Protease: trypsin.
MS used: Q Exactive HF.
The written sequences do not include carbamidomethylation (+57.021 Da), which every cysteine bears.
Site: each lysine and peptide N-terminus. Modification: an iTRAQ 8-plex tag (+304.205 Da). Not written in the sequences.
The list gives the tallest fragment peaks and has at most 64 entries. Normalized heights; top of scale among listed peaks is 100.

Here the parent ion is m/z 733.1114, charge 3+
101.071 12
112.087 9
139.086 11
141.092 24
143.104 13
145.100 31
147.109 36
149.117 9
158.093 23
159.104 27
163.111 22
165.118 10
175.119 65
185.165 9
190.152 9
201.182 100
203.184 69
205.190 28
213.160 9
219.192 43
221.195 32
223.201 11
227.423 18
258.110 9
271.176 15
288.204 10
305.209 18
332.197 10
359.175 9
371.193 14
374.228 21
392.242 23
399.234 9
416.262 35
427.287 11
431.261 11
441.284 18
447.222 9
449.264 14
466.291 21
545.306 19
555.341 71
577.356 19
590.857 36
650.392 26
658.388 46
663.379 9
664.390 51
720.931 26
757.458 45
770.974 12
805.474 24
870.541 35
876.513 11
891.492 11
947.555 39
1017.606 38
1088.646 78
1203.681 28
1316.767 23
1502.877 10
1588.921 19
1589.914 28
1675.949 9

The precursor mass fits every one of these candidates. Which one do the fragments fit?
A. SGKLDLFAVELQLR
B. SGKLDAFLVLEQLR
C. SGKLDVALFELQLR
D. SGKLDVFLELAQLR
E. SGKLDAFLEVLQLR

B; SGKLDAFLVLEQLR. b and y ion matches: 13 for A, 18 for B, 11 for C, 10 for D and 16 for E.

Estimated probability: 99%
Assigned peaks:
101.071 → imm(Q)
112.087 → imm(R-NH3)
158.093 → y1-NH3
175.119 → y1
185.165 → LV-CO internal
213.160 → LV internal
258.110 → EQ internal
271.176 → y2-NH3
288.204 → y2
332.197 → AFL internal
371.193 → LEQ internal
392.242 → b1
399.234 → y3-NH3
416.262 → y3
431.261 → b2-H2O
441.284 → b3^2
447.222 → LDAF internal
449.264 → b2
545.306 → y4
555.341 → b5^2
590.857 → b6^2
658.388 → y5
664.390 → b7^2
720.931 → b8^2
757.458 → y6
870.541 → y7
1017.606 → y8
1088.646 → y9
1203.681 → y10
1316.767 → y11